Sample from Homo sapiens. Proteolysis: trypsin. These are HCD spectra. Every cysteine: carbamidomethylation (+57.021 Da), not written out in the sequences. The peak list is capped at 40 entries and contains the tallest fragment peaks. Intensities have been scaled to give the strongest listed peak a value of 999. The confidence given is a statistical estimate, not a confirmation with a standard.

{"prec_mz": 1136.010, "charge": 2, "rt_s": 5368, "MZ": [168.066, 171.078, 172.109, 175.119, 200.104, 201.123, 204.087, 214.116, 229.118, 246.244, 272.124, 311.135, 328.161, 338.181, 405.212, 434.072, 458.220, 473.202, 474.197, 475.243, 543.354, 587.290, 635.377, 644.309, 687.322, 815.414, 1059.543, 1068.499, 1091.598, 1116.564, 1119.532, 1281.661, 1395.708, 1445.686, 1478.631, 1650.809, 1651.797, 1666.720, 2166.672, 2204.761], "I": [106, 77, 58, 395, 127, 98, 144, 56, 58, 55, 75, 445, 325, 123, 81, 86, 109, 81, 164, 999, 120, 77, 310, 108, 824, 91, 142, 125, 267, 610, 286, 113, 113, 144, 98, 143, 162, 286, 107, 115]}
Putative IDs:
1) QAQYLGMSCDGPFKPDHYR isolated at M+1 (90%)
PTMs: only the fixed ones
Theoretical neutral mass: 2269.0045 Da
Share of listed intensity explained: 64%
Precursor neutral mass: 2270.005 Da (M+1 peak)
Order not shown by the fragments: Q1-A2, Y4-L5, G6-M7, S8-D10, P12-F13, P15-D16
Identified fragments:
mz,ion
172.11,a2
175.12,y1
200.10,b2
311.14,b3-17
328.16,b3
338.18,y2
405.21,internal-QYL
458.22,y3-17
474.20,b4-17
475.24,y3
587.29,b5-17
644.31,b6-17
687.32,y5
815.41,y6
1059.54,y8
1116.56,y9
1478.63,y12
1666.72,y14